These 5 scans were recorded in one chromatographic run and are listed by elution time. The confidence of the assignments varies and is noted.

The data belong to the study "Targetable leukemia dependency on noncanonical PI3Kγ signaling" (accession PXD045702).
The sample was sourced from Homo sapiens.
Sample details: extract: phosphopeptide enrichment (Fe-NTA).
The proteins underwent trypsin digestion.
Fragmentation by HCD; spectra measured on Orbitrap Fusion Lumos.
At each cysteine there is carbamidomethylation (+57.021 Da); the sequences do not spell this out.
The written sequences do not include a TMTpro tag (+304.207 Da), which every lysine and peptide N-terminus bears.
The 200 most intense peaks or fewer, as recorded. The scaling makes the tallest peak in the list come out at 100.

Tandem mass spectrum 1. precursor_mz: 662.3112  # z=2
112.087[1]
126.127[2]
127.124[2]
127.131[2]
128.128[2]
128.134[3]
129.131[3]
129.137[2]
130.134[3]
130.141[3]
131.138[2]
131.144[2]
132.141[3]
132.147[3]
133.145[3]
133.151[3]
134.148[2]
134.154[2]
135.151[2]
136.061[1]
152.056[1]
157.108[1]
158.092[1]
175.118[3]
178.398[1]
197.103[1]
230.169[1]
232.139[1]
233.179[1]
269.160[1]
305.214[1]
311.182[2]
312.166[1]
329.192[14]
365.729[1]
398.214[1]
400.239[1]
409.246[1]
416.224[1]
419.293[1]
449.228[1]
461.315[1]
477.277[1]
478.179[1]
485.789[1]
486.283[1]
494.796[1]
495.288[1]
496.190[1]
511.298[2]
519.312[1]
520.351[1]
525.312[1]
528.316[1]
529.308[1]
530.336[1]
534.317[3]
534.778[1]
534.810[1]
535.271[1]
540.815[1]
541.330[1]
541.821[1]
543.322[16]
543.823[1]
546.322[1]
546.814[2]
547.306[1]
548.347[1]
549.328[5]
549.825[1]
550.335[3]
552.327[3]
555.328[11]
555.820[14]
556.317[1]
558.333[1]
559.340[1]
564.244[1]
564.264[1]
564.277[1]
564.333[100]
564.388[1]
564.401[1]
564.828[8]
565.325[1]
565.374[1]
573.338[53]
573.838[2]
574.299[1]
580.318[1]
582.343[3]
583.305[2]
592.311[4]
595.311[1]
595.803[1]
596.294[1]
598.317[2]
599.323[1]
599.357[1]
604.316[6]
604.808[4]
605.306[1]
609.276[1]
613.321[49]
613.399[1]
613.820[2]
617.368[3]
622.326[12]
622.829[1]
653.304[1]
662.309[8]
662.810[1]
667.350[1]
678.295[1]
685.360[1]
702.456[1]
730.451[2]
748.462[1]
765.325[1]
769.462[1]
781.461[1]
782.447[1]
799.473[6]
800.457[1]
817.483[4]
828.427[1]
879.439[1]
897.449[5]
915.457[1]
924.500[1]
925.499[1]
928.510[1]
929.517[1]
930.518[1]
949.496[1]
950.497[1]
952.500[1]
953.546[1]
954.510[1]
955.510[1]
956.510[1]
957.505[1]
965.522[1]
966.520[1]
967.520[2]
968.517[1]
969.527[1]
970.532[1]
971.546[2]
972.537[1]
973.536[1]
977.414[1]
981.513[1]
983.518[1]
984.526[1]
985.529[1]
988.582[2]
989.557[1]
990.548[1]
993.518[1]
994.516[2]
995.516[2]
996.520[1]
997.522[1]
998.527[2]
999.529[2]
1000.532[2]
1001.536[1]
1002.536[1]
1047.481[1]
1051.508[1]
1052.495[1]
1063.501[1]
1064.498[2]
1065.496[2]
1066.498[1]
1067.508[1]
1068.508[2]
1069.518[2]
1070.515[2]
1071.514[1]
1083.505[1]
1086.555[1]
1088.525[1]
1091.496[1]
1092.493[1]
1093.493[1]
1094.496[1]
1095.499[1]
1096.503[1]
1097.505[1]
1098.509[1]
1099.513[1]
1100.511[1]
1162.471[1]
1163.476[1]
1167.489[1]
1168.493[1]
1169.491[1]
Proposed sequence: RS(ph)SLS(ph)PGR
ID confidence: 50%
Other possibilities: RSS(ph)LS(ph)PGR (prob. 50%)
The fragments leave the site open.
Assignments under the best match:
- Imm-R-NH3, 112.087
- reporter ion, 126.127
- reporter ion, 127.124
- reporter ion, 127.131
- reporter ion, 128.128
- reporter ion, 128.134
- reporter ion, 129.131
- reporter ion, 129.137
- reporter ion, 130.134
- reporter ion, 130.141
- reporter ion, 131.138
- reporter ion, 131.144
- reporter ion, 132.141
- reporter ion, 132.147
- reporter ion, 133.145
- reporter ion, 133.151
- reporter ion, 134.148
- reporter ion, 134.154
- reporter ion, 135.151
- y1-H2O, 157.108
- y1-NH3, 158.092
- y1, 175.118
- y2, 232.139
- cleaved tag, 305.214
- y3-H2O, 311.182
- y3-NH3, 312.166
- y3, 329.192
- b4-H3PO4^2+, 365.729
- y4-H3PO4, 398.214
- b5-H3PO4^2+, 449.228
- b1, 461.315
- y4-H2O, 478.179
- y4, 496.190
- y5-H3PO4, 511.298
- b2-H3PO4, 530.336
- y5, 609.276
- precursor-H3PO4^2+, 613.321
- precursor-H3PO4^2+ 13C, 613.820
- b3-H3PO4, 617.368
- precursor-H2O^2+, 653.304
- precursor^2+, 662.309
- precursor^2+ 13C, 662.810
- y6-H2O, 678.295
- b4-H3PO4, 730.451
- y7-H3PO4, 765.325
- b4, 828.427
- b5-H3PO4, 897.449
- b5-H2O, 977.414
- b6-H3PO4, 994.516
- b6-H3PO4 13C, 995.516
- b6-H3PO4 13C2, 996.520
- b6-H3PO4 13C3, 997.522
- b7-H3PO4, 1051.508
- b6, 1092.493
- b6 13C, 1093.493
- b6 13C2, 1094.496
- b6 13C3, 1095.499

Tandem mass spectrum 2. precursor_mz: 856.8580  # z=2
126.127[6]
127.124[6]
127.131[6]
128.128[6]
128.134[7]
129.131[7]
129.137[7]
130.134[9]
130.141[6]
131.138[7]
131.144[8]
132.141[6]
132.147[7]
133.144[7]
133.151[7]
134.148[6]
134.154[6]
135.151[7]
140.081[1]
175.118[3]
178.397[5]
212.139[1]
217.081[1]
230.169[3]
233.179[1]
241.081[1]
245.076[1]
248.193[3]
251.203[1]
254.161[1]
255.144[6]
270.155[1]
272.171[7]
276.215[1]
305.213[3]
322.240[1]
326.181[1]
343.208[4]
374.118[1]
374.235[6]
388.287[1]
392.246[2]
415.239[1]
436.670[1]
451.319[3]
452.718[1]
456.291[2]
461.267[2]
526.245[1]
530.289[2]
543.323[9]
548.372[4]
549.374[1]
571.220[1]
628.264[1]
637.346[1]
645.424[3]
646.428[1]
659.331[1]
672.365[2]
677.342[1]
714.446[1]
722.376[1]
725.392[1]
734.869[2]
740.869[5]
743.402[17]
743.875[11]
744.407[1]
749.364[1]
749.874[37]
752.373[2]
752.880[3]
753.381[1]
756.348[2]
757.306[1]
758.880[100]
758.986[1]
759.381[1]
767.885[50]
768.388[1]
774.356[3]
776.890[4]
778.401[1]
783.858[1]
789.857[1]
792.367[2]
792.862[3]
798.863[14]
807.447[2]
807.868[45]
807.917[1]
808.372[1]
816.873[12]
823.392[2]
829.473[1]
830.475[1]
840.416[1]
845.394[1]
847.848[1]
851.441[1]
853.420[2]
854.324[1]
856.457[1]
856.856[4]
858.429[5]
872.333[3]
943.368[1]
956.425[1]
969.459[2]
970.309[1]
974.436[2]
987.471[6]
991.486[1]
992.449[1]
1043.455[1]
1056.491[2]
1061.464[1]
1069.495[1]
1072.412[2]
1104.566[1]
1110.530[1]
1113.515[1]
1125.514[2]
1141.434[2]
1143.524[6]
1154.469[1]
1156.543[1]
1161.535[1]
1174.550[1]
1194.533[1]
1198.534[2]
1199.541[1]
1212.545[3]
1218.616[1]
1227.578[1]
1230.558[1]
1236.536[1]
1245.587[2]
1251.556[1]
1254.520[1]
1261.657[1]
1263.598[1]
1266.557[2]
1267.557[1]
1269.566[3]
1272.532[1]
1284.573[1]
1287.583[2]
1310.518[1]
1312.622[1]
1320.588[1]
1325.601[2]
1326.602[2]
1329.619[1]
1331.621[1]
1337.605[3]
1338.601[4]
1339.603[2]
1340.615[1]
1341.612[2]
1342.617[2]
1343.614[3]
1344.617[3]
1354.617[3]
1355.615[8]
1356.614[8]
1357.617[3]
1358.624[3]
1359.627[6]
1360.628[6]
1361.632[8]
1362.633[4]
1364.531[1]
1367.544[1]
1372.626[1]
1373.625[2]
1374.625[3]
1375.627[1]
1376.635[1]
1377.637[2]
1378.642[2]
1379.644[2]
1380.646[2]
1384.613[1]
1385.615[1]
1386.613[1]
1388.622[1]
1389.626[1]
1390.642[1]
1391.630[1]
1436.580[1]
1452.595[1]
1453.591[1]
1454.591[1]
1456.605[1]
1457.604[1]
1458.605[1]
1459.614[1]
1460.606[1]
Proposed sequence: S(ph)SS(ph)EDAESLAPR
ID confidence: 85%
Other possibilities: SS(ph)S(ph)EDAESLAPR (prob. 10%)
The fragments leave the site open.
Modified residues: phosphorylation on S1 and phosphorylation on S3
Precursor error: -0.8 ppm
Assignments under the best match:
- reporter ion, 126.127
- reporter ion, 127.124
- reporter ion, 127.131
- reporter ion, 128.128
- reporter ion, 128.134
- reporter ion, 129.131
- reporter ion, 129.137
- reporter ion, 130.134
- reporter ion, 130.141
- reporter ion, 131.138
- reporter ion, 131.144
- reporter ion, 132.141
- reporter ion, 132.147
- reporter ion, 133.144
- reporter ion, 133.151
- reporter ion, 134.148
- reporter ion, 134.154
- reporter ion, 135.151
- y1, 175.118
- y2-H2O, 254.161
- y2-NH3, 255.144
- y2, 272.171
- cleaved tag, 305.213
- y3-NH3, 326.181
- y3, 343.208
- y4, 456.291
- b2-H3PO4, 461.267
- y5, 543.323
- b3-H3PO4, 628.264
- y6, 672.365
- y7-H2O, 725.392
- y7, 743.402
- y7 13C, 744.407
- b4-H3PO4, 757.306
- precursor-H3PO4^2+, 807.868
- precursor-H3PO4^2+ 13C, 808.372
- y8-H2O, 840.416
- precursor-H2O^2+, 847.848
- precursor^2+, 856.856
- b5-H3PO4, 872.333
- b6-H3PO4, 943.368
- y9-H2O, 969.459
- b5, 970.309
- y9, 987.471
- y10-H3PO4, 1056.491
- b7-H3PO4, 1072.412
- y11-H3PO4, 1143.524
- y10, 1154.469
- b9-H3PO4, 1272.532

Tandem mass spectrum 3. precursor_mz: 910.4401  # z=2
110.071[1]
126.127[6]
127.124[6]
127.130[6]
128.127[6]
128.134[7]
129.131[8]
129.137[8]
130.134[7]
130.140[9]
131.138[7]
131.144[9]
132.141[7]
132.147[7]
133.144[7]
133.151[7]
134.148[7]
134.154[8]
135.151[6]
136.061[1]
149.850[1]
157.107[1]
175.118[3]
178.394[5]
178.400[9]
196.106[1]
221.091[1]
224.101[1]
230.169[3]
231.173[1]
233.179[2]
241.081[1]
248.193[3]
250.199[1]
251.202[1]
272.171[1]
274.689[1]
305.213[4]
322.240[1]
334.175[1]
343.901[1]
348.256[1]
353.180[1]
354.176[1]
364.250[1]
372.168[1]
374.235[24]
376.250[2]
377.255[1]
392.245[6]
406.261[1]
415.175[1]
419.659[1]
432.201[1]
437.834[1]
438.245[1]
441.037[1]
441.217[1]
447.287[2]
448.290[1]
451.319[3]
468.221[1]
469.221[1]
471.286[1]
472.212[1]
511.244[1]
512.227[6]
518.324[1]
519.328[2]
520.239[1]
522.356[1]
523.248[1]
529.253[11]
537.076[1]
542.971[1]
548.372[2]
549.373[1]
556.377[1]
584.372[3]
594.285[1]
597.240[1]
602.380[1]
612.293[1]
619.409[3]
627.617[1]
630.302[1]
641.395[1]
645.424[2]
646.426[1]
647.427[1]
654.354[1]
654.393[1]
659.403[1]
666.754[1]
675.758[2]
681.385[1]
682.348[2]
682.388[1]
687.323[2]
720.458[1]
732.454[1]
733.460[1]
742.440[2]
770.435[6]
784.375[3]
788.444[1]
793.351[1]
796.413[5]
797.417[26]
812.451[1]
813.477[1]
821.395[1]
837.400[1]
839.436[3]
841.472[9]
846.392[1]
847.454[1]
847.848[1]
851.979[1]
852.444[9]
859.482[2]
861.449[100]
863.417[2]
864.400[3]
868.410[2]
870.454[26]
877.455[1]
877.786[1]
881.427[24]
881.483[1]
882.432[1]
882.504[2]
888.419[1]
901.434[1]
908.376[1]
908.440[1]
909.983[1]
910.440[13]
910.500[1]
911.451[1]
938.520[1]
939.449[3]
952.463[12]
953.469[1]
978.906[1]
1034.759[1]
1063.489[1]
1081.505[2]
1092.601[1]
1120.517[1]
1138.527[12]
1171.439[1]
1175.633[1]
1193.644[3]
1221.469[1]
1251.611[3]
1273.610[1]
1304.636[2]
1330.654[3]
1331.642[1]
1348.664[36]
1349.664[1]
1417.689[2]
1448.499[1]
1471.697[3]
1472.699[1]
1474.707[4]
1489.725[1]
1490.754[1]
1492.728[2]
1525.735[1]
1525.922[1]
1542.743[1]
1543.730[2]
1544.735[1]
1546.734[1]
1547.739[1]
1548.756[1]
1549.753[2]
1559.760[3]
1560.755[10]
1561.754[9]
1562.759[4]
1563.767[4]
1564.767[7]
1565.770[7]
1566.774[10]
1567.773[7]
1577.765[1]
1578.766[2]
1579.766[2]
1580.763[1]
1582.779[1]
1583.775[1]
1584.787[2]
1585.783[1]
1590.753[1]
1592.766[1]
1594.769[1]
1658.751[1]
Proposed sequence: S(ph)PLGEAPPGTPPCR
ID confidence: 99%
Modified residues: phosphorylation on S1
Precursor error: -0.2 ppm
Assignments:
- reporter ion, 126.127
- reporter ion, 127.124
- reporter ion, 127.130
- reporter ion, 128.127
- reporter ion, 128.134
- reporter ion, 129.131
- reporter ion, 129.137
- reporter ion, 130.134
- reporter ion, 130.140
- reporter ion, 131.138
- reporter ion, 131.144
- reporter ion, 132.141
- reporter ion, 132.147
- reporter ion, 133.144
- reporter ion, 133.151
- reporter ion, 134.148
- reporter ion, 134.154
- reporter ion, 135.151
- y1-H2O, 157.107
- y1, 175.118
- cleaved tag, 305.213
- int. PPGT, 353.180
- y3-NH3, 415.175
- y3, 432.201
- y8^2+, 441.217
- y9-NH3^2+, 468.221
- b2-H3PO4, 471.286
- b1, 472.212
- y4-H2O, 511.244
- y4-NH3, 512.227
- y4, 529.253
- b3-H3PO4, 584.372
- y5-H2O, 612.293
- y5, 630.302
- b4-H3PO4, 641.395
- a3, 654.354
- b3, 682.348
- y6, 687.323
- b5-H3PO4, 770.435
- y7, 784.375
- b6-H3PO4, 841.472
- precursor-H3PO4^2+, 861.449
- y8-H2O, 863.417
- y8-NH3, 864.400
- b5, 868.410
- y8, 881.427
- y8 13C, 882.432
- precursor-H2O^2+, 901.434
- precursor^2+, 910.440
- a6, 911.451
- b7-H3PO4, 938.520
- b6, 939.449
- y9, 952.463
- y9 13C, 953.469
- y10-H2O, 1063.489
- y10, 1081.505
- b9-H3PO4, 1092.601
- y11-H2O, 1120.517
- y11, 1138.527
- b10-H3PO4, 1193.644
- y12, 1251.611
- b10-H2O, 1273.610
- y13-H2O, 1330.654
- y13, 1348.664
- y13 13C, 1349.664

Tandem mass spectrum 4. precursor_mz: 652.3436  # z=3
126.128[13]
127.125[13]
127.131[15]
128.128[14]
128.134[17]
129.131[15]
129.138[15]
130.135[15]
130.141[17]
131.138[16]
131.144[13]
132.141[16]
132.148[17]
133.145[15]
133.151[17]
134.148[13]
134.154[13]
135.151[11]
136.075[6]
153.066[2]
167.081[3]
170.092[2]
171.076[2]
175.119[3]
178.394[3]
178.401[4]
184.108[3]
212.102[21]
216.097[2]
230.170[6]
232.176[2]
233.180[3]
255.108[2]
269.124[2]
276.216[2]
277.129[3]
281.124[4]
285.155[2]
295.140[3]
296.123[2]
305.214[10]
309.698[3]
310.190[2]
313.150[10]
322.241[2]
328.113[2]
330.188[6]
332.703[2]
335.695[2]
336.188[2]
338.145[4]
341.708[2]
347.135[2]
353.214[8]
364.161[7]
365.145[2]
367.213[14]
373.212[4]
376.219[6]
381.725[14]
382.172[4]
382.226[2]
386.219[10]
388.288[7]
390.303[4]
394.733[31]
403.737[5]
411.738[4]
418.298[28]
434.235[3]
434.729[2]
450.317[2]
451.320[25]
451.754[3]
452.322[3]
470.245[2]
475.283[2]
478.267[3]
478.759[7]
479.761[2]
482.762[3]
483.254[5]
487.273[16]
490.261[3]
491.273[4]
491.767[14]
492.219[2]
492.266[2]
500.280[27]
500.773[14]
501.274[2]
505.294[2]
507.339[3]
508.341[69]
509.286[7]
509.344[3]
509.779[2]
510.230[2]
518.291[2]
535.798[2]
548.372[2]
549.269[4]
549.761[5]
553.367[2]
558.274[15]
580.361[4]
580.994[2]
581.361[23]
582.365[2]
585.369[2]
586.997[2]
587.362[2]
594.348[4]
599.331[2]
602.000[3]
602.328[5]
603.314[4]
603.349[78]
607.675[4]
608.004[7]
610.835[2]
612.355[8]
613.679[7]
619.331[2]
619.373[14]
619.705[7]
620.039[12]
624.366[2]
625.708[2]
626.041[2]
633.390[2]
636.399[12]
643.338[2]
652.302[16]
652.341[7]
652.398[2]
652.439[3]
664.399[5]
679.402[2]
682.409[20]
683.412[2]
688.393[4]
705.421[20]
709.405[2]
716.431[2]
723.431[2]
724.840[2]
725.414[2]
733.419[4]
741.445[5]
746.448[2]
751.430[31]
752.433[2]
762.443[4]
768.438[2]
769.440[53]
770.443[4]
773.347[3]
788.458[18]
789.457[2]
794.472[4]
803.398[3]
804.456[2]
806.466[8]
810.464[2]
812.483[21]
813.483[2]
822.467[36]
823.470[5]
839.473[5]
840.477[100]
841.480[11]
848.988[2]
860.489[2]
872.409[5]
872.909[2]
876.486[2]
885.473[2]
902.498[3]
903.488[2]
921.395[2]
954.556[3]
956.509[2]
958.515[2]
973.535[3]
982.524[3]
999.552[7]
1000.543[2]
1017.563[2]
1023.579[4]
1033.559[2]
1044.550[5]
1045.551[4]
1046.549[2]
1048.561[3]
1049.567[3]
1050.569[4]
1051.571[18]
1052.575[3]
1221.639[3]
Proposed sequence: LYTSAPNTS(ph)QGK
ID confidence: 99%
Modified residues: phosphorylation on S9
Precursor error: +1.6 ppm
Assignments:
- reporter ion, 126.128
- reporter ion, 127.125
- reporter ion, 127.131
- reporter ion, 128.128
- reporter ion, 128.134
- reporter ion, 129.131
- reporter ion, 129.138
- reporter ion, 130.135
- reporter ion, 130.141
- reporter ion, 131.138
- reporter ion, 131.144
- reporter ion, 132.141
- reporter ion, 132.148
- reporter ion, 133.145
- reporter ion, 133.151
- reporter ion, 134.148
- reporter ion, 134.154
- reporter ion, 135.151
- Imm-Y, 136.075
- int. PN-CO, 184.108
- int. PN, 212.102
- int. NT, 216.097
- int. PNT-H2O, 295.140
- cleaved tag, 305.214
- y3-NH3^2+, 310.190
- int. PNT, 313.150
- y4-H3PO4^2+, 353.214
- a1, 390.303
- y5-H3PO4^2+, 403.737
- b1, 418.298
- y1, 451.320
- y1 13C, 452.322
- y2, 508.341
- y7-H3PO4^2+, 509.286
- y2 13C, 509.344
- y7-H2O^2+, 549.269
- y7-NH3^2+, 549.761
- a2, 553.367
- y7^2+, 558.274
- b2, 581.361
- b2 13C, 582.365
- y3-NH3, 619.373
- y3, 636.399
- precursor^3+, 652.341
- b3-H2O, 664.399
- b3, 682.409
- b3 13C, 683.412
- y4-H3PO4, 705.421
- a4, 741.445
- b4-H2O, 751.430
- b4-H2O 13C, 752.433
- b4, 769.440
- b4 13C, 770.443
- y4, 803.398
- y5-H3PO4, 806.466
- a5, 812.483
- a5 13C, 813.483
- b5-H2O, 822.467
- b5-H2O 13C, 823.470
- b5, 840.477
- b5 13C, 841.480
- y7-H3PO4, 1017.563
- a7, 1023.579
- b7-H2O, 1033.559
- b7, 1051.571
- b7 13C, 1052.575
- b9-H3PO4, 1221.639

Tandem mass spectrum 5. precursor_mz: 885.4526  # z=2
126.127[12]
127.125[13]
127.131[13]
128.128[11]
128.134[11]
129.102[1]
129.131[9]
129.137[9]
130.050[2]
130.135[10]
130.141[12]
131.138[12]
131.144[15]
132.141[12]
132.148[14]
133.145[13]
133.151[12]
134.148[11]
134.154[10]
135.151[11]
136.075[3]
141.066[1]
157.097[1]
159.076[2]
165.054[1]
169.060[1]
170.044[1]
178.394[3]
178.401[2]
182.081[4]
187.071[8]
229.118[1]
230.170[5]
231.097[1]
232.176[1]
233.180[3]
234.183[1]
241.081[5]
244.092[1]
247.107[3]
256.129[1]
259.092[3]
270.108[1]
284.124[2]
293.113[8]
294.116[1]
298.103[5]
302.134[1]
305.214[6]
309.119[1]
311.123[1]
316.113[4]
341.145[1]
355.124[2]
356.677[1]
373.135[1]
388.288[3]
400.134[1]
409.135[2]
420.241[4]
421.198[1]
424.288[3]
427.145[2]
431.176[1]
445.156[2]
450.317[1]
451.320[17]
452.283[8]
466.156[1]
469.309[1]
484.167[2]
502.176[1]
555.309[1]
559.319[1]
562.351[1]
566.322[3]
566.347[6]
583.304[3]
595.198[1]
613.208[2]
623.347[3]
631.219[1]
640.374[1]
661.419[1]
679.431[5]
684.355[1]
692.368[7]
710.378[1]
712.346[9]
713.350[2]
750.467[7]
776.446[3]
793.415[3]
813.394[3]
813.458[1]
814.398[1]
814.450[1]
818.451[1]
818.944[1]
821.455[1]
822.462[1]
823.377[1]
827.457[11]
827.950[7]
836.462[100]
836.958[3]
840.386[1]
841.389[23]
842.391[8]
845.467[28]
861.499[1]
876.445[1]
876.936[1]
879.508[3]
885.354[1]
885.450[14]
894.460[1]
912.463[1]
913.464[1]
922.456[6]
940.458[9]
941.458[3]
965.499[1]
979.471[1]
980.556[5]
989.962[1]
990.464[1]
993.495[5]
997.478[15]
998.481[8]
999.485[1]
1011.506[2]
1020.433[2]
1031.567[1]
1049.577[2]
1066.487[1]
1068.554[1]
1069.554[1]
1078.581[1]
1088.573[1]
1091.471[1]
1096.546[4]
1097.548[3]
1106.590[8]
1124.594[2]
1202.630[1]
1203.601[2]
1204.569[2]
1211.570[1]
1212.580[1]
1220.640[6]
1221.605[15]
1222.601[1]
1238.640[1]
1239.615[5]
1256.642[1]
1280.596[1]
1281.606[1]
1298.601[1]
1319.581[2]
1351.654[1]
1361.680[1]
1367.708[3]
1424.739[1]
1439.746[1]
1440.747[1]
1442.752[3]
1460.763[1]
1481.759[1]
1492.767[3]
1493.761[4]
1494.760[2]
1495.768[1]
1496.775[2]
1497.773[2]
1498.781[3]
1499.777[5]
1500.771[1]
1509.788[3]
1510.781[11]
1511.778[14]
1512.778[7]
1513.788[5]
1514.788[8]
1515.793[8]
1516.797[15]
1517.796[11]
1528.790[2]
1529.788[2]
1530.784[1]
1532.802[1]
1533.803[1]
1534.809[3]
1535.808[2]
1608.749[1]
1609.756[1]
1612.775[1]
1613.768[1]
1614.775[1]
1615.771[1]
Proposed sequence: FNGS(ph)TEALDK
ID confidence: 90%
Other possibilities: FNGST(ph)EALDK (prob. 10%)
The fragments leave the site open.
Modified residues: phosphorylation on S4
Precursor error: +0.7 ppm
Assignments under the best match:
- reporter ion, 126.127
- reporter ion, 127.125
- reporter ion, 127.131
- reporter ion, 128.128
- reporter ion, 128.134
- reporter ion, 129.131
- reporter ion, 129.137
- reporter ion, 130.135
- reporter ion, 130.141
- reporter ion, 131.138
- reporter ion, 131.144
- reporter ion, 132.141
- reporter ion, 132.148
- reporter ion, 133.145
- reporter ion, 133.151
- reporter ion, 134.148
- reporter ion, 134.154
- reporter ion, 135.151
- int. LD, 229.118
- int. TE, 231.097
- int. TEA-H2O, 284.124
- int. TEA, 302.134
- cleaved tag, 305.214
- a1, 424.288
- y1, 451.320
- b1, 452.283
- b2, 566.322
- y2, 566.347
- b3, 623.347
- y3-H2O, 661.419
- y3, 679.431
- b4-H3PO4, 692.368
- y4, 750.467
- b5-H3PO4, 793.415
- precursor-H3PO4^2+, 836.462
- precursor-H3PO4^2+ 13C, 836.958
- y5-H2O, 861.499
- precursor-H2O^2+, 876.445
- y5, 879.508
- precursor^2+, 885.450
- b6-H3PO4, 922.456
- y6, 980.556
- b7-H3PO4, 993.495
- b6, 1020.433
- y7-H3PO4, 1049.577
- b7, 1091.471
- y9-H3PO4, 1220.640
- b9-H3PO4, 1221.605
- b9-H3PO4 13C, 1222.601
- b9, 1319.581